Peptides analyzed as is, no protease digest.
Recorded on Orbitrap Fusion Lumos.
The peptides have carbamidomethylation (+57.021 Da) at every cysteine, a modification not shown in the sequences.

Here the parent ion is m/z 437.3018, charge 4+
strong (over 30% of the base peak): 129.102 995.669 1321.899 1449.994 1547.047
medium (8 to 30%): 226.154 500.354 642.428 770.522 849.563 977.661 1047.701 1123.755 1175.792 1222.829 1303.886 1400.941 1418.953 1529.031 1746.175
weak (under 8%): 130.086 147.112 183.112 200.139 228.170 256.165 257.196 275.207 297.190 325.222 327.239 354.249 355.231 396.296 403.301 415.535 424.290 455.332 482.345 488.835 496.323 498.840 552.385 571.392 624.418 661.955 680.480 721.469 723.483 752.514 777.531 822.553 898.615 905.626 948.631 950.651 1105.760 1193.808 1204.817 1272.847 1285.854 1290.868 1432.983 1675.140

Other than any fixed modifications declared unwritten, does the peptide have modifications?
Negative.

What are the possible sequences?
#1 AKPKVVKPKKAAPKKK	confident, 99%

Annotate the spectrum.
147.112 is y(1) +K, 275.207 is y(2) +K, 403.301 is y(3) +K, 500.354 is y(4) +P, 571.392 is y(5) +A, 642.428 is y(6) +A, 770.522 is y(7) +K, 898.615 is y(8) +K, 995.669 is y(9) +P, 1123.755 is y(10) +K, 1222.829 is y(11) +V, 1321.899 is y(12) +V, 1449.994 is y(13) +K, 1547.047 is y(14) +P, 1675.140 is y(15) +K, 200.139 is b(2) +AK, 297.190 is b(3) +P, 488.835 is b(9)++, 1175.792 is b(11) +KA, 129.102 is y(1)-H2O, 130.086 is y(1)-NH3, 257.196 is y(2)-H2O, 482.345 is y(4)-H2O, 183.112 is b(2)-NH3, 1746.175 is p, 226.154 is int(KP), 228.170 is int(KV), 325.222 is int(PKV), 327.239 is int(KVV), 354.249 is int(KPK), 424.290 is int(PKVV), 455.332 is int(KVVK), 496.323 is int(PKKAA), 552.385 is int(PKVVK)

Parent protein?
Histone H1.2 (H1-2, P16403, Homo sapiens), residues 198 to 213.